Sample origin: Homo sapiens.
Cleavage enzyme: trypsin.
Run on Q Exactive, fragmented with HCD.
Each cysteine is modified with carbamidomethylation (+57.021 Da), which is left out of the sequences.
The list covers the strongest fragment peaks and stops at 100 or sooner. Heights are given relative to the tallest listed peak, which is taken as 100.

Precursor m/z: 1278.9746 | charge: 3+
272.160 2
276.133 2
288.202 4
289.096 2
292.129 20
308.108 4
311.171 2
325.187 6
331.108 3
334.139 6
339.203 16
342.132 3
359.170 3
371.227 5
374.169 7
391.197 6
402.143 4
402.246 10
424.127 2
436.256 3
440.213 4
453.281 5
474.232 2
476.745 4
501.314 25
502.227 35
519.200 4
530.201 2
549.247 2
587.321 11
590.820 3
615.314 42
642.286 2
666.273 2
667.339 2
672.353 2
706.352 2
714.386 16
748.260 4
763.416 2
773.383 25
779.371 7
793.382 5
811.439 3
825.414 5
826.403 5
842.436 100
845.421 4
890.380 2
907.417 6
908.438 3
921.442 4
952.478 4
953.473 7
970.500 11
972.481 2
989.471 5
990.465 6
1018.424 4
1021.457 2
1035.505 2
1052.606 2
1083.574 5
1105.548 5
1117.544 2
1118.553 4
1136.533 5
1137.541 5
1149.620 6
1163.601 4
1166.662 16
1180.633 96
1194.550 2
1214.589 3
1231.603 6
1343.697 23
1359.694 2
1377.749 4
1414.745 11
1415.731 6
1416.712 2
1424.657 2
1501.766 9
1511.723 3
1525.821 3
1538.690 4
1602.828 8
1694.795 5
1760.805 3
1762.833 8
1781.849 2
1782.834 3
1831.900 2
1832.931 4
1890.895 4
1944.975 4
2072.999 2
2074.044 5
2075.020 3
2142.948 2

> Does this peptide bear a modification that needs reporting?
Yes. What should be reported: cyclisation to pyroglutamate on the N-terminus.

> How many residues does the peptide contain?
It has 32 residues.

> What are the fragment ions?
y2+ +LR (288.20) | y3+ +N (402.25) | y4+ +V (501.31) | y7+ +PED (842.44) | y8+ +Q (970.50) | y9+ +L (1083.57) | y10+ +P (1180.63) | y10++ (590.82) | y11+ +Y (1343.70) | y11++ (672.35) | y12+ +A (1414.75) | y13+ +S (1501.77) | y14+ +T (1602.83) | y15+ +C (1762.83) | y16+ +Q (1890.90) | b3+ +[-17.0265]-QVY (374.17) | b4+ +Q (502.23) | b5+ +I (615.31) | b6+ +V (714.39) | b9+ +KPL (1052.61) | b10+ +N (1166.66) | b12+ +PN (1377.75) | b15+ +FCF (1831.90) | b16+ +L (1944.98) | y7-NH3+ (825.41) | y8-H2O+ (952.48) | y8-NH3+ (953.47) | y8-H2O++ (476.75) | y10-NH3+ (1163.60) | y14-NH3++ (793.38) | b10-NH3+ (1149.62) | a4+ (474.23) | a5+ (587.32) | int QC (289.10) | int YQ (292.13) | int FC (308.11) | int PLN (325.19) | int PLQ (339.20) | int PED (342.13) | int PNF (359.17) | int VYQ (391.20) | int PLQP (436.26) | int KPLN (453.28) | int PNFC (519.20) | int CFLQ (549.25) | int PNFCF (666.27)

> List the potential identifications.
[-17.0265]-QVYQIVKPLNPNFCFLQCTSAYPLQPEDVNLR [0.99]

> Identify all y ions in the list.
y2, y3, y4, y7, y8, y9, y10, y11, y12, y13, y14, y15 and y16.

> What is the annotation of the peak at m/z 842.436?
m/z 842.436 is identified as y7+, representing the last 7 residues (PEDVNLR), charge 1+.